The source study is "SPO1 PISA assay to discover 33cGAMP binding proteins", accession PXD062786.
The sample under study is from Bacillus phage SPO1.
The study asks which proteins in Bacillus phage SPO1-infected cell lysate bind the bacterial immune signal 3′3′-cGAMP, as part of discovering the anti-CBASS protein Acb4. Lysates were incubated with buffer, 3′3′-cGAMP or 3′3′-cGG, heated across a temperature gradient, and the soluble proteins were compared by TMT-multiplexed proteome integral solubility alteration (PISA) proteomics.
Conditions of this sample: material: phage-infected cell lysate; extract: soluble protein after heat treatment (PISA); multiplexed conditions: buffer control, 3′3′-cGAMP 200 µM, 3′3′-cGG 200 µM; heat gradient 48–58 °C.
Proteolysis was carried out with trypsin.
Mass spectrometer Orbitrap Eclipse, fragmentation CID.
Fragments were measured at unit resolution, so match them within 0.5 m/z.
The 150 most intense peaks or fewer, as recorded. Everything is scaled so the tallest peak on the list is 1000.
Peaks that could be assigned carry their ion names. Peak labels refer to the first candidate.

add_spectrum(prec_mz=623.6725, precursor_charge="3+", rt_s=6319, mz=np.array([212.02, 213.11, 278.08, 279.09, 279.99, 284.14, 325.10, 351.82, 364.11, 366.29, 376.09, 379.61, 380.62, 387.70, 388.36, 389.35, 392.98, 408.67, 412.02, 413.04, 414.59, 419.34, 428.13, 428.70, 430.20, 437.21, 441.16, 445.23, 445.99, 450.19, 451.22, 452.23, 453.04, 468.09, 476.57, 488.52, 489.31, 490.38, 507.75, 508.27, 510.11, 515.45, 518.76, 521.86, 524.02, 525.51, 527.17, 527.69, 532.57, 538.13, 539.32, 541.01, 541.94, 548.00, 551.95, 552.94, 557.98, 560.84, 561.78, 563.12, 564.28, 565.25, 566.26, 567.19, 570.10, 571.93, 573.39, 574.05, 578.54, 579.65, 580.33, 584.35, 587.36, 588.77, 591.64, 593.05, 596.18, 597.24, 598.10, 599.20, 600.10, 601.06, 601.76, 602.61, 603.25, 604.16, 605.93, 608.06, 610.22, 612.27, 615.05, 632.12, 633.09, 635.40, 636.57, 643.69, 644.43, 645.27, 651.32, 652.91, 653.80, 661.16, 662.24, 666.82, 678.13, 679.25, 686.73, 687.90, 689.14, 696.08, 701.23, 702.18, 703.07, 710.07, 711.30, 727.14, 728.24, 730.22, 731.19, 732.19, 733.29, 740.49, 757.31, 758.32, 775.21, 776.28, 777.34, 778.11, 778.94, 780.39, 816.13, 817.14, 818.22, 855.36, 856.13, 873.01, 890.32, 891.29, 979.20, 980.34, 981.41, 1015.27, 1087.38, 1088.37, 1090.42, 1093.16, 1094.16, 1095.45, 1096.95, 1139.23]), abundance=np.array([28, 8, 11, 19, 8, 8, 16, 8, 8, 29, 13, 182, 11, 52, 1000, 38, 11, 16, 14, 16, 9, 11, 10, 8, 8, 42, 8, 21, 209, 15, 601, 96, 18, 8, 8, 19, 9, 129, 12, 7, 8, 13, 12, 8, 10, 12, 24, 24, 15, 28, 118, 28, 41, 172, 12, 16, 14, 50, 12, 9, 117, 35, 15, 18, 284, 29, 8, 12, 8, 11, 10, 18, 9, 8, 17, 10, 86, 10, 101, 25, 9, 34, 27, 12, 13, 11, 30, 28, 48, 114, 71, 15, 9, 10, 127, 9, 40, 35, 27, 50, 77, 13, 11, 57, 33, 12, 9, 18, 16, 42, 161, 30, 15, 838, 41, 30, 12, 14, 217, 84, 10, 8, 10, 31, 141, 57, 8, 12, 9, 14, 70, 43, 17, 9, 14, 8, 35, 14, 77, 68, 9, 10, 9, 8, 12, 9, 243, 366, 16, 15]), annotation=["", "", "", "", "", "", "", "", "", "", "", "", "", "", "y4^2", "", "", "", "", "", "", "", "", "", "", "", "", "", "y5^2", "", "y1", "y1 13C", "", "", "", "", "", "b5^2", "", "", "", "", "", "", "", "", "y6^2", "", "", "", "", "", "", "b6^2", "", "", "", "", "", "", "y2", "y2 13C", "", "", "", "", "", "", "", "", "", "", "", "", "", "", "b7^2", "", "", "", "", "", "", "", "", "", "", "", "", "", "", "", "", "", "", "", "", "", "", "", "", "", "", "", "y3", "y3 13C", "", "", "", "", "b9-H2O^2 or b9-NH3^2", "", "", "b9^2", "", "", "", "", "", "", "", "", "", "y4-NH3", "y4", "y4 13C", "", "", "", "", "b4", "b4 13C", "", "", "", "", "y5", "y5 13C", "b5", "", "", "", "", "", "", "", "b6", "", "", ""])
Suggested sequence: [+304.2071]-AYYNYDPNLK[+304.2071] 0.99
Modified residues: a TMTpro tag on the N-terminus and a TMTpro tag on K10 | Theoretical neutral mass: 1867.9965 Da | Mass error: -0.5 ppm | Share of listed intensity explained: 53% | Cleavages seen: 6 of 9 | Protein match: Gp15.1 (15.1, B6V2Q5) | Location: 98-107 | Organism: Bacillus phage | Order not fixed by the main ion series: A1-N4